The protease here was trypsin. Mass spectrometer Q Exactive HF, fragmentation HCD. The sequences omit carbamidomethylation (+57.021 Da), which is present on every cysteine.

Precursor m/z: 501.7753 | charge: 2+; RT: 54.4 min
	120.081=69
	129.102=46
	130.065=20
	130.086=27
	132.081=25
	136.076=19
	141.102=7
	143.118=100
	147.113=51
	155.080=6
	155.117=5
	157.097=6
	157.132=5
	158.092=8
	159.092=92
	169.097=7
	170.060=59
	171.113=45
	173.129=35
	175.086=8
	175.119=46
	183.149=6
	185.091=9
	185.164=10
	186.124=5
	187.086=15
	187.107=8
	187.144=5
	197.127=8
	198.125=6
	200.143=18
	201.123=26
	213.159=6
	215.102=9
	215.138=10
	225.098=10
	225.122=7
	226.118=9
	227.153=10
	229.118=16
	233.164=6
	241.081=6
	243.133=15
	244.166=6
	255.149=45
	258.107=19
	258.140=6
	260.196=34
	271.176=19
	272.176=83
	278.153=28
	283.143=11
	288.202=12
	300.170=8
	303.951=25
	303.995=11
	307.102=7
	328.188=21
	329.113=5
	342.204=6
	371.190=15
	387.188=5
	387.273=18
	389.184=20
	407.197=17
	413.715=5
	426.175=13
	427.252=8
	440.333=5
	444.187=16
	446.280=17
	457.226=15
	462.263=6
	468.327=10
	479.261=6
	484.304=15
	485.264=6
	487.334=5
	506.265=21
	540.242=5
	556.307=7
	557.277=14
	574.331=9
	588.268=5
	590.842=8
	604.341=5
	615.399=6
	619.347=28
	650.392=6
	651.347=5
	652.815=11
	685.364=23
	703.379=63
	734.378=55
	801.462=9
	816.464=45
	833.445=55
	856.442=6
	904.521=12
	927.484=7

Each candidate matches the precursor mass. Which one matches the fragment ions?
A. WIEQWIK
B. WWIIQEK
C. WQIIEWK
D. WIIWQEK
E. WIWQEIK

WIEQWIK, labeled A. b and y ions matched to peaks: 9 for A, 3 for B, 3 for C, 5 for D and 6 for E.

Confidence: 99%
Assignments:
- 129.102: y1-H2O
- 130.086: y1-NH3
- 147.113: y1
- 159.092: imm(W)
- 260.196: y2
- 272.176: a2
- 300.170: b2
- 426.175: int(EQW-H2O)
- 444.187: int(EQW)
- 446.280: y3
- 540.242: b4-NH3
- 557.277: b4
- 574.331: y4
- 685.364: y5-H2O
- 703.379: y5
- 816.464: y6
- 856.442: b6